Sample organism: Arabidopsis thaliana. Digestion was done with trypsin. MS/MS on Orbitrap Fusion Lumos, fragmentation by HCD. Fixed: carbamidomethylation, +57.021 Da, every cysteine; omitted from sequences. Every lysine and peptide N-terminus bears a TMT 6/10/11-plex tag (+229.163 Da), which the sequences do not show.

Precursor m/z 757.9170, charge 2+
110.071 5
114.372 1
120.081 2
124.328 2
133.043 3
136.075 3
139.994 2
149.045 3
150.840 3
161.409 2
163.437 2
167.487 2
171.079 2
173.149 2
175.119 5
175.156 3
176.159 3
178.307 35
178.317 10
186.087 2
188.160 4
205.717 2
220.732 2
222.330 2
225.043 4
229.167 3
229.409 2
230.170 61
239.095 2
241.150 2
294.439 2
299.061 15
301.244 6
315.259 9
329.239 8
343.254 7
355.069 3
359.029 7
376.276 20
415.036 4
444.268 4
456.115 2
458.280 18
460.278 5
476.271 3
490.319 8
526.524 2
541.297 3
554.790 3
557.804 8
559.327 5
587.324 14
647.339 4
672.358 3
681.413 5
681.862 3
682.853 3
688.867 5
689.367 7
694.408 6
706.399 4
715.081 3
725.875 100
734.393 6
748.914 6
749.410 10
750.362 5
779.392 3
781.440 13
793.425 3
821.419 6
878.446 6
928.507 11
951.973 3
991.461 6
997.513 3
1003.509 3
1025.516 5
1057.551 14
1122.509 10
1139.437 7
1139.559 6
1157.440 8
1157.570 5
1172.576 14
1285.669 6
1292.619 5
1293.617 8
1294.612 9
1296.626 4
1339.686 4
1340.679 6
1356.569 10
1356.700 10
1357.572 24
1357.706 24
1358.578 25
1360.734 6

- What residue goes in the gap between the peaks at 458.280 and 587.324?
  The peaks are 129.044 apart, matching glutamate (E) with residue mass 129.043.

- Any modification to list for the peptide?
  No reportable modification.

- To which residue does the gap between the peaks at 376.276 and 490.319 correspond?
  It works out to 114.043, which fits asparagine (N) (residue mass 114.043).

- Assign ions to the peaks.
    376.28 y1
  490.32 y2
  694.41 y4
  781.44 y5
  928.51 y6
  1057.55 y7
  1172.58 y8
  343.25 b1
  458.28 b2
  587.32 b3
  734.39 b4
  821.42 b5
  878.45 b6
  1025.52 b7
  1139.56 b8
  315.26 a1
  559.33 a3
  706.40 a4
  793.43 a5
  997.51 a7
  748.91 prec-H2O++
  749.41 prec-NH3++
  120.08 imm. F
  230.17 whole tag

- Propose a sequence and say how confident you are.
  IDEFSGFNK (prob. 0.99)

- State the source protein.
  Indole-3-acetaldehyde oxidase (AAO1, Q7G193), residues 1008 to 1016; number of other genes with the same peptide: 4.

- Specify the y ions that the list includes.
  y1, y2, y4, y5, y6, y7 and y8.

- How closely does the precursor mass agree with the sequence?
  Theoretical m/z = 757.9164, thus error = +0.8 ppm.

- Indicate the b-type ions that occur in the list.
  b1, b2, b3, b4, b5, b6, b7 and b8.